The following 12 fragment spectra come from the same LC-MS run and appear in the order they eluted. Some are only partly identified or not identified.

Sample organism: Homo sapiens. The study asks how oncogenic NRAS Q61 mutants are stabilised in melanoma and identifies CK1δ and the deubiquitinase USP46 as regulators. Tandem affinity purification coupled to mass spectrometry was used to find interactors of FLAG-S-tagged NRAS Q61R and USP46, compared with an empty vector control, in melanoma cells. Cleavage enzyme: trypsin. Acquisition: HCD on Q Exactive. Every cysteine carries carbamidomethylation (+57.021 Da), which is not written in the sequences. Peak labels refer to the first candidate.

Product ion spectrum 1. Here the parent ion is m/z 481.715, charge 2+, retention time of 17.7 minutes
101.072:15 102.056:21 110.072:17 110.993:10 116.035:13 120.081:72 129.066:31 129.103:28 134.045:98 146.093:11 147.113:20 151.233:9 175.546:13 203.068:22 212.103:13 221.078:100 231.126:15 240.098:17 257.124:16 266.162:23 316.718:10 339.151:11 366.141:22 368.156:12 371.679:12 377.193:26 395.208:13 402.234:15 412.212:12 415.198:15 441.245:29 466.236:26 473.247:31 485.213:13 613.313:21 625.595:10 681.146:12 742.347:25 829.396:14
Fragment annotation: 134.045 (y(1)), 221.078 (y(2)), 266.162 (b(2)), 395.208 (b(3)), 466.236 (b(4)), 613.313 (b(5)), 742.347 (b(6)), 371.679 (b(6)(2+)), 829.396 (b(7)), 415.198 (b(7)(2+)), 116.035 (y(1)-H2O), 203.068 (y(2)-H2O), 377.193 (b(3)-H2O), 485.213 (int HEAF), 102.056 (imm(E)), 110.072 (imm(H)), 120.081 (imm(F))
Leading candidate: KHEAFESD
Reliability: very strong
Modifications: none
Matched intensity: 60%

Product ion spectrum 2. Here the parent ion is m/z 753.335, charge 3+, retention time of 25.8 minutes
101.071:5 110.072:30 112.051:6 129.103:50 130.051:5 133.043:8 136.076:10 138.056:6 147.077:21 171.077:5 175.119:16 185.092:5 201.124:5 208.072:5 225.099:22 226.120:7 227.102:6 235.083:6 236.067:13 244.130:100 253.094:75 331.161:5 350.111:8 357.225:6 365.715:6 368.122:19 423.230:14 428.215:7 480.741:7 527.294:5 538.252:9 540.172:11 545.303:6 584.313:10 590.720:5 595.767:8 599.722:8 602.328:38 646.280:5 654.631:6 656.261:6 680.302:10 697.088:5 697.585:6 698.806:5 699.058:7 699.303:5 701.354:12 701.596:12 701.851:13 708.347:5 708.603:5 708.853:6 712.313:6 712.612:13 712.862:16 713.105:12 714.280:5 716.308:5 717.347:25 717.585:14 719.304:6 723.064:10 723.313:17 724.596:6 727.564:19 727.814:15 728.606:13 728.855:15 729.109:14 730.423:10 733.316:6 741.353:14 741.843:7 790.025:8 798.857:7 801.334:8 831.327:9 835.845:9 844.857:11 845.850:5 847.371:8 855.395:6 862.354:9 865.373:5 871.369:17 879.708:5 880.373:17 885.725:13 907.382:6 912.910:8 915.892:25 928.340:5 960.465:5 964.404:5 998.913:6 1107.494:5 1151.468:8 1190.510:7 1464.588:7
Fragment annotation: 147.077 (y(1)), 244.130 (y(2)), 331.161 (y(3)), 428.215 (y(4)), 1107.494 (y(11)), 646.280 (b(6)), 733.316 (b(7)), 862.354 (b(8)), 1151.468 (b(11)), 801.334 (b(15)(2+)), 844.857 (b(16)(2+)), 880.373 (b(17)(2+)), 915.892 (b(18)(2+)), 964.404 (b(19)(2+)), 130.051 (y(1)-NH3), 226.120 (y(2)-H2O), 227.102 (y(2)-NH3), 595.767 (y(12)-H2O(2+)), 835.845 (b(16)-H2O(2+)), 871.369 (b(17)-H2O(2+)), 907.382 (b(18)-NH3(2+)), 101.071 (imm(Q)), 110.072 (imm(H))
Leading candidate: SRDESASETSTPSEHSAAPSPQ
Reliability: very strong
Modifications: none
Matched intensity: 28%

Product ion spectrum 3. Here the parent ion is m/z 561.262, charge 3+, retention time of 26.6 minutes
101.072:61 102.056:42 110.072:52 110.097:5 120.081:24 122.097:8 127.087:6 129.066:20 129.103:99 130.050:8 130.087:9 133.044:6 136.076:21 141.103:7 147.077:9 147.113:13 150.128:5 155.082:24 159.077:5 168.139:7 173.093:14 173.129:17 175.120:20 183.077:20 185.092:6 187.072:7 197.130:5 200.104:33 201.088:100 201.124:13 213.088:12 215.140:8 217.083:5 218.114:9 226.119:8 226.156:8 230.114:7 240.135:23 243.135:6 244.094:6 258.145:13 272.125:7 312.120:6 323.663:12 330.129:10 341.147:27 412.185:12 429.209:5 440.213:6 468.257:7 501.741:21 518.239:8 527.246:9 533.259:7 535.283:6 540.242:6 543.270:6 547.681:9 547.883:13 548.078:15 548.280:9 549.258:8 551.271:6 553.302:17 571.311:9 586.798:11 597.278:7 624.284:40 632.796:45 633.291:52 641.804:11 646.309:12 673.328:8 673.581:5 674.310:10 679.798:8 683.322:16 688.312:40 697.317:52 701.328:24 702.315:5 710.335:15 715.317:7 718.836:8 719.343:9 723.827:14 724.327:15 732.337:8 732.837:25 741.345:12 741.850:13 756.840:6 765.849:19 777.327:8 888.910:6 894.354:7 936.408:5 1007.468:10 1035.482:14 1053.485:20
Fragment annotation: 218.114 (y(2)), 741.345 (y(13)(2+)), 201.088 (b(2)), 330.129 (b(3)), 571.311 (b(5)), 1053.485 (b(9)), 527.246 (b(9)(2+)), 633.291 (b(11)(2+)), 697.317 (b(12)(2+)), 732.837 (b(13)(2+)), 200.104 (y(2)-H2O), 272.125 (y(3)-NH3), 732.337 (y(13)-H2O(2+)), 183.077 (b(2)-H2O), 312.120 (b(3)-H2O), 440.213 (b(4)-H2O), 553.302 (b(5)-H2O), 683.322 (b(6)-NH3), 1035.482 (b(9)-H2O), 518.239 (b(9)-H2O(2+)), 624.284 (b(11)-H2O(2+)), 688.312 (b(12)-H2O(2+)), 723.827 (b(13)-H2O(2+)), 724.327 (b(13)-NH3(2+)), 102.056 (a(1)), 173.093 (a(2)), 341.147 (int PDQ), 412.185 (int PDQA), 540.242 (int PDQAQ), 101.072 (imm(Q)), 110.072 (imm(H)), 741.850 (y(13)(2+)+i)
Leading candidate: EAEKLESEHPDQAQA
Reliability: very strong
Modifications: none
Matched intensity: 49%

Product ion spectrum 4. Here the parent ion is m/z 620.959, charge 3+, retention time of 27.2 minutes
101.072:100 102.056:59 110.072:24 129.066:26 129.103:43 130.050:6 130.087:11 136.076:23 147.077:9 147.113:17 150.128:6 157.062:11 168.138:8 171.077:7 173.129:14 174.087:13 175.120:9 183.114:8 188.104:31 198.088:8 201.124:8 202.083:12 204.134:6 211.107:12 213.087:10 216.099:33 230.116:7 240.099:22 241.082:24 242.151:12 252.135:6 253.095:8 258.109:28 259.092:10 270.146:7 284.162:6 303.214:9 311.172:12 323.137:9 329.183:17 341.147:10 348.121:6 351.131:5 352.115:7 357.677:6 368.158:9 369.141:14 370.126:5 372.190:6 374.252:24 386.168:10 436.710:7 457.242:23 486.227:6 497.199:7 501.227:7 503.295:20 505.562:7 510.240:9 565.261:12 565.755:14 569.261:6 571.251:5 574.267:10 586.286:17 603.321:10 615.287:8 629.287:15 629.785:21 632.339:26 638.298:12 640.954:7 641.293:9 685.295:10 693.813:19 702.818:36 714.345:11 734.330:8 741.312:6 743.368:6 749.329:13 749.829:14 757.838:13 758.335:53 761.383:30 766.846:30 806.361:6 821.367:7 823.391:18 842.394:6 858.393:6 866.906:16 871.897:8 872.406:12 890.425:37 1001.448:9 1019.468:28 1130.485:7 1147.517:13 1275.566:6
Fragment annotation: none
Leading candidate: none found

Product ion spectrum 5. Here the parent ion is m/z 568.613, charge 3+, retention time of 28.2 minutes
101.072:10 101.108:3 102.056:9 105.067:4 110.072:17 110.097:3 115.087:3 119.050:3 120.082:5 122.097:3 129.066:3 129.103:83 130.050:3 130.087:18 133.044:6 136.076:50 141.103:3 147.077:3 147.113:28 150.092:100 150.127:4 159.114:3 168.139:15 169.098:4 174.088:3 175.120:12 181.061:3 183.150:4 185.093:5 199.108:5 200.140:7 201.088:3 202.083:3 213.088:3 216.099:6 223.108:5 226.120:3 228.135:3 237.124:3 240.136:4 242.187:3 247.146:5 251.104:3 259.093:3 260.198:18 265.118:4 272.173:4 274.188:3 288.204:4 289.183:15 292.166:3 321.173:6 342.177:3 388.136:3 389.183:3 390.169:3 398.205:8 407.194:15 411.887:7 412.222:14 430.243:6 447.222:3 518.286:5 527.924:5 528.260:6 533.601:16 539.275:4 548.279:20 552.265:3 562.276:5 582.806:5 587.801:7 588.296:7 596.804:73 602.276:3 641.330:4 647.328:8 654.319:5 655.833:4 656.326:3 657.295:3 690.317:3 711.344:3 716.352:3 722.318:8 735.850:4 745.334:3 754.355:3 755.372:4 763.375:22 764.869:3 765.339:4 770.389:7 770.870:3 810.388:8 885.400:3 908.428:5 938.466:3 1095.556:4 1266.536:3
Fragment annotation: 147.113 (y(1)), 260.198 (y(2)), 518.286 (y(4)), 647.328 (y(5)), 810.388 (y(6)), 938.466 (y(7)), 655.833 (y(10)(2+)), 770.870 (y(12)(2+)), 251.104 (b(2)), 129.103 (y(1)-H2O), 130.087 (y(1)-NH3), 242.187 (y(2)-H2O), 223.108 (a(2)), 101.108 (imm(K)), 102.056 (imm(E)), 136.076 (imm(Y))
Leading candidate: YSE[Methyl]KEDKYEEEIK
Reliability: very weak
Next best: YSEKED[Methyl]KYEEEIK (very weak)

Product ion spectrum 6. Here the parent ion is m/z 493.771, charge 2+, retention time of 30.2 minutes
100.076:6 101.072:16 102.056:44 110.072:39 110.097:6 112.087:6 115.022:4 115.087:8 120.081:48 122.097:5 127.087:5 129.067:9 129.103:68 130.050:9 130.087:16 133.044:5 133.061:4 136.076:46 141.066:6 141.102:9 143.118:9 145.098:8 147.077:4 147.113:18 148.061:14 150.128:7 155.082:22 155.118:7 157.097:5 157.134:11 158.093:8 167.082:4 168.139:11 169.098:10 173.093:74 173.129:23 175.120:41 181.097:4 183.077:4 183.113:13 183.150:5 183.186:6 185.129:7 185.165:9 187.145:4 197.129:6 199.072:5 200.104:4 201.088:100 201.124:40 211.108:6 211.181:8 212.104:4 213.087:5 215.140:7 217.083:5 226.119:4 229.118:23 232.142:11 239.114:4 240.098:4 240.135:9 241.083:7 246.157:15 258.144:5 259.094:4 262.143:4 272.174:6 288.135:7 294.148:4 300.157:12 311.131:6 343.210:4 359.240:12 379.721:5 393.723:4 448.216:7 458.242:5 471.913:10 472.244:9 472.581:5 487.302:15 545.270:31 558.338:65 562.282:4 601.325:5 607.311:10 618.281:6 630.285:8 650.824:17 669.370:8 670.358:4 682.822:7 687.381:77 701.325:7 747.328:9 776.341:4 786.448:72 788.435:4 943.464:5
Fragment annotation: 175.120 (y(1)), 246.157 (y(2)), 359.240 (y(3)), 487.302 (y(4)), 558.338 (y(5)), 687.381 (y(6)), 786.448 (y(7)), 201.088 (b(2)), 300.157 (b(3)), 158.093 (y(1)-NH3), 669.370 (y(6)-H2O), 670.358 (y(6)-NH3), 183.077 (b(2)-H2O), 173.093 (a(2)), 101.072 (imm(Q)), 102.056 (imm(E)), 112.087 (imm(R-NH3))
Leading candidate: AEVEAQLAR
Reliability: very strong
Modifications: none
Matched intensity: 40%

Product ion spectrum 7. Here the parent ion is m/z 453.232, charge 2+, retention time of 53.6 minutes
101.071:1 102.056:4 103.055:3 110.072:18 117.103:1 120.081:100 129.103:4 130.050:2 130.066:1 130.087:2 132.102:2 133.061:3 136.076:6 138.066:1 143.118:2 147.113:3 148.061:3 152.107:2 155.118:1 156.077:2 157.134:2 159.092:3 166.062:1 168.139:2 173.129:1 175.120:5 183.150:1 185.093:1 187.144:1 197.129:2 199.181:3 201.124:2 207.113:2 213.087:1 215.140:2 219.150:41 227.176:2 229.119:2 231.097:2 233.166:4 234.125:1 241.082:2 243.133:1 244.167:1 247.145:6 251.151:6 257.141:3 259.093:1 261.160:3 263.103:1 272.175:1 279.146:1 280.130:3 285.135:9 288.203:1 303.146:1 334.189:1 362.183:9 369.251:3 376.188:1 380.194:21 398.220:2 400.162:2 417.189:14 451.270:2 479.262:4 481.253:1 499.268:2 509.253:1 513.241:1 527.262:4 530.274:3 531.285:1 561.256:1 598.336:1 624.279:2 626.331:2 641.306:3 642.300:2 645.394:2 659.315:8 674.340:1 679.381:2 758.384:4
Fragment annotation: 133.061 (y(1)), 280.130 (y(2)), 417.189 (y(3)), 530.274 (y(4)), 659.315 (y(5)), 758.384 (y(6)), 247.145 (b(2)), 376.188 (b(3)), 626.331 (b(5)), 263.103 (y(2)-NH3), 400.162 (y(3)-NH3), 513.241 (y(4)-NH3), 641.306 (y(5)-H2O), 219.150 (a(2)), 598.336 (a(5)), 201.124 (int VE-CO), 215.140 (int EI-CO), 229.119 (int VE), 243.133 (int EI), 251.151 (int IH), 257.141 (int HF-CO), 285.135 (int HF), 362.183 (int EIH-H2O), 380.194 (int EIH), 398.220 (int IHF), 479.262 (int VEIH), 527.262 (int EIHF), 102.056 (imm(E)), 110.072 (imm(H)), 120.081 (imm(F))
Leading candidate: FVEIHFN
Reliability: very strong
Modifications: none
Matched intensity: 74%

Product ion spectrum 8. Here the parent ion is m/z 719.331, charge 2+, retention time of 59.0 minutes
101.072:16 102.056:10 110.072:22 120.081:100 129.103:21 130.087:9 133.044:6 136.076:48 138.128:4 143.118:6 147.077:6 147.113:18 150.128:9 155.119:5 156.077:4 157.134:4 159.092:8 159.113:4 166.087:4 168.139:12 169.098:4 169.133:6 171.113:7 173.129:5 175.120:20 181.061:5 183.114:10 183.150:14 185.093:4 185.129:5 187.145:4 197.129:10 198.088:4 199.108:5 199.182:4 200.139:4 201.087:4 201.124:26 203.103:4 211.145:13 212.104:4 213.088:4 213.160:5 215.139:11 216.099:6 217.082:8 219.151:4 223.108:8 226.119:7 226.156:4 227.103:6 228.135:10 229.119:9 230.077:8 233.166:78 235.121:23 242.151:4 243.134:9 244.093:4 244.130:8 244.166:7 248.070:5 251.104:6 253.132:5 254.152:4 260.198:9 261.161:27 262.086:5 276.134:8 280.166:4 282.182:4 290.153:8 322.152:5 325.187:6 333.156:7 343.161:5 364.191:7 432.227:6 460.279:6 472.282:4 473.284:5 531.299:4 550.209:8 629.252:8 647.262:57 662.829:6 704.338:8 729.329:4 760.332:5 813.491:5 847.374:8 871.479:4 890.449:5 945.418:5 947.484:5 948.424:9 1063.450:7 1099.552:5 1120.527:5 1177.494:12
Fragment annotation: 166.087 (y(1)), 550.209 (y(4)), 647.262 (y(5)), 847.374 (y(7)), 948.424 (y(8)), 1063.450 (y(9)), 1177.494 (y(10)), 261.161 (b(2)), 629.252 (y(5)-H2O), 233.166 (a(2)), 322.152 (int PHS), 343.161 (int LND), 110.072 (imm(H)), 120.081 (imm(F)), 133.044 (imm(C(cam)))
Leading candidate: FLNDTSLPHSCF
Reliability: very strong
Modifications: only the fixed ones
Matched intensity: 35%

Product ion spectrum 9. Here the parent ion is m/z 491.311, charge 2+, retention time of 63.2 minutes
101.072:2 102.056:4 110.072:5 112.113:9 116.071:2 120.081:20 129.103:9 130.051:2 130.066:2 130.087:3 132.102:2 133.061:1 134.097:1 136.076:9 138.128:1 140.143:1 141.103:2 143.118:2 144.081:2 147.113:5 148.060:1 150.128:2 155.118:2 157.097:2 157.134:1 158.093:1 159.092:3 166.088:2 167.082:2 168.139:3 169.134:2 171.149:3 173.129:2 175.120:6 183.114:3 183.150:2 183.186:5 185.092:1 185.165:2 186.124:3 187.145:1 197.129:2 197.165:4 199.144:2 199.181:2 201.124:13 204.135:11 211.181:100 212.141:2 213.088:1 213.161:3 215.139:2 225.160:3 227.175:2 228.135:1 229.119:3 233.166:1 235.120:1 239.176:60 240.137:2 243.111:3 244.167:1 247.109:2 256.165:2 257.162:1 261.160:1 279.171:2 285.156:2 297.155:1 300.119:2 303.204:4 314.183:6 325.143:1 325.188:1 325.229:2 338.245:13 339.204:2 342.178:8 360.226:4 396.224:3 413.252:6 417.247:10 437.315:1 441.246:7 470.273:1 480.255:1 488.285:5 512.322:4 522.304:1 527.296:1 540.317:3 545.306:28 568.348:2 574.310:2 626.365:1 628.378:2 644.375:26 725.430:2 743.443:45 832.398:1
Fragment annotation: 147.113 (y(1)), 204.135 (y(2)), 303.204 (y(3)), 360.226 (y(4)), 417.247 (y(5)), 488.285 (y(6)), 545.306 (y(7)), 644.375 (y(8)), 743.443 (y(9)), 239.176 (b(2)), 338.245 (b(3)), 437.315 (b(4)), 129.103 (y(1)-H2O), 130.087 (y(1)-NH3), 186.124 (y(2)-H2O), 112.113 (a(1)), 211.181 (a(2)), 157.097 (int VG), 171.149 (int VV-CO), 199.144 (int VV), 228.135 (int VGA), 243.111 (int GAGG), 256.165 (int VVG), 285.156 (int VGAG)
Leading candidate: [Delta:H(2)C(2)]-LVVVGAGGVGK
Reliability: moderate

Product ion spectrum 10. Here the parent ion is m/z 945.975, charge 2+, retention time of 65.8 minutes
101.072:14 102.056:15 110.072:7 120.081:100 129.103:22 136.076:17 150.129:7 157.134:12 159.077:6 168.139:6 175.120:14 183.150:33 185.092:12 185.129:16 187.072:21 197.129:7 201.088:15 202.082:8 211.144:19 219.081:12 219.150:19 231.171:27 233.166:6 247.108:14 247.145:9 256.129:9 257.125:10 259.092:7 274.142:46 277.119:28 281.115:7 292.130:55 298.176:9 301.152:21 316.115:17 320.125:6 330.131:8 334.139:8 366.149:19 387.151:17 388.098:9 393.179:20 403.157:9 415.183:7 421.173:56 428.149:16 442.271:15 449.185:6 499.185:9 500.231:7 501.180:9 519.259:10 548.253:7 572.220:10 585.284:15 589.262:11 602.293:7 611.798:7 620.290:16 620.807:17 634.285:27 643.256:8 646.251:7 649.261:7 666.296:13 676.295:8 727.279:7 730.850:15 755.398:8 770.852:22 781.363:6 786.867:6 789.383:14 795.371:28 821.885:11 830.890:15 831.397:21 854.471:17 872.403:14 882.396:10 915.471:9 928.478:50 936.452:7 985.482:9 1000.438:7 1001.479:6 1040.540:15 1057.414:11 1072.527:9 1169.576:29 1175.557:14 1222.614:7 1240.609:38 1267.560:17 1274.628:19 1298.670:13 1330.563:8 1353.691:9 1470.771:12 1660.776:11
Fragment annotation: 231.171 (y(2)), 1470.771 (y(14)), 292.130 (b(3)), 421.173 (b(4)), 589.262 (b(6)), 676.295 (b(7)), 789.383 (b(8)), 1175.557 (b(11)), 1274.628 (b(12)), 730.850 (b(14)(2+)), 795.371 (b(15)(2+)), 1660.776 (b(16)), 830.890 (b(16)(2+)), 821.885 (b(16)-H2O(2+)), 393.179 (a(4)), 256.129 (int PAS), 316.115 (int GEE), 330.131 (int EEA), 334.139 (int GFE), 387.151 (int GEEA), 415.183 (int EEVG), 102.056 (imm(E)), 120.081 (imm(F)), 831.397 (b(16)(2+)+i)
Leading candidate: SGFEPASLKEEVGEEAIV
Reliability: very strong
Modifications: none
Matched intensity: 34%

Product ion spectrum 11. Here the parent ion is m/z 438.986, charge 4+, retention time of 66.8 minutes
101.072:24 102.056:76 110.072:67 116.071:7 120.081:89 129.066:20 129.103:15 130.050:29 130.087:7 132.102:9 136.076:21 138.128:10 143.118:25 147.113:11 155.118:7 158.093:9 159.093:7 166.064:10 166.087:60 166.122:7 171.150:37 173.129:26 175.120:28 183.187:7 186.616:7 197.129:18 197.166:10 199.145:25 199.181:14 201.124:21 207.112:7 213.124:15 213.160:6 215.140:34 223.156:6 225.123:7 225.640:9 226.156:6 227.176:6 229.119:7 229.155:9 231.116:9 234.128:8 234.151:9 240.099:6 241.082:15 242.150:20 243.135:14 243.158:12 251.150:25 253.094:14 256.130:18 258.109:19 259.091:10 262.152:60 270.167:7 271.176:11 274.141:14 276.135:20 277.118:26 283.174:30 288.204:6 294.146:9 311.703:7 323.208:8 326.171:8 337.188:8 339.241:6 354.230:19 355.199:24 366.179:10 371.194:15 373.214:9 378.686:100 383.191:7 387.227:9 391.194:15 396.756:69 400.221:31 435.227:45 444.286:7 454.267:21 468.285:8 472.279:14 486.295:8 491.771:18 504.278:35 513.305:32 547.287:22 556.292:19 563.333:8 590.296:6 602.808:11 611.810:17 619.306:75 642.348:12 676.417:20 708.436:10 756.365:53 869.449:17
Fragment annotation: 175.120 (y(1)), 262.152 (y(2)), 391.194 (y(3)), 504.278 (y(4)), 619.306 (y(5)), 756.365 (y(6)), 378.686 (y(6)(2+)), 869.449 (y(7)), 435.227 (y(7)(2+)), 491.771 (y(8)(2+)), 556.292 (y(9)(2+)), 371.194 (y(9)(3+)), 271.176 (b(2)), 400.221 (b(3)), 513.305 (b(4)), 642.348 (b(5)), 158.093 (y(1)-NH3), 547.287 (y(9)-H2O(2+)), 611.810 (y(10)-H2O(2+)), 383.191 (b(3)-NH3), 366.179 (int LHD), 101.072 (imm(Q)), 102.056 (imm(E)), 110.072 (imm(H))
Leading candidate: K[Methyl]QELEEILHDLESR
Reliability: moderate
Next best: KQE[Methyl]LEEILHDLESR (very weak)

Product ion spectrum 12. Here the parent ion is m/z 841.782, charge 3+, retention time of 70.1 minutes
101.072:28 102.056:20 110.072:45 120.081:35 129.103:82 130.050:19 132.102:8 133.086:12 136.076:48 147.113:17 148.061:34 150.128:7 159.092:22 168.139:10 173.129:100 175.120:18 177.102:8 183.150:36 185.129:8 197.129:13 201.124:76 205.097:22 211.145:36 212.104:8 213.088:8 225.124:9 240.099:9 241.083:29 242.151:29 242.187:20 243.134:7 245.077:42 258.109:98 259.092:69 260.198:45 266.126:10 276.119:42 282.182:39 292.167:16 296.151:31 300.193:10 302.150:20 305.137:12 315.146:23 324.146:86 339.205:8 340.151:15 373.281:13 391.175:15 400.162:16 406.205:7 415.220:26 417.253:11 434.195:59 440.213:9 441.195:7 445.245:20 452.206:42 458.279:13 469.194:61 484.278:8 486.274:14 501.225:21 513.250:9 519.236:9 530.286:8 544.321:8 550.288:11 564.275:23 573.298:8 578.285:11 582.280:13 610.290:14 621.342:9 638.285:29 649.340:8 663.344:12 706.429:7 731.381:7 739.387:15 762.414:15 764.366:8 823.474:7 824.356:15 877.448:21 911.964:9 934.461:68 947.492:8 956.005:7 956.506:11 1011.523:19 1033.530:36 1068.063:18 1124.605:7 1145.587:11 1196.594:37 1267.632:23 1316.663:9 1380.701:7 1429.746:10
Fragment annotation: 148.061 (y(1)), 276.119 (y(2)), 201.124 (b(2)), 300.193 (b(3)), 415.220 (b(4)), 578.285 (b(5)), 1145.587 (b(10)), 573.298 (b(10)(2+)), 947.492 (b(16)(2+)), 1011.523 (b(17)(2+)), 1068.063 (b(18)(2+)), 1124.605 (b(19)(2+)), 130.050 (y(1)-H2O), 258.109 (y(2)-H2O), 259.092 (y(2)-NH3), 484.278 (y(4)-H2O), 877.448 (y(7)-H2O), 282.182 (b(3)-H2O), 173.129 (a(2)), 550.288 (a(5)), 440.213 (int PNLD), 101.072 (imm(Q)), 102.056 (imm(E)), 110.072 (imm(H)), 136.076 (imm(Y))
Leading candidate: SIVDYKPNLDLLEQQHQLIQE
Reliability: very strong
Modifications: none
Matched intensity: 34%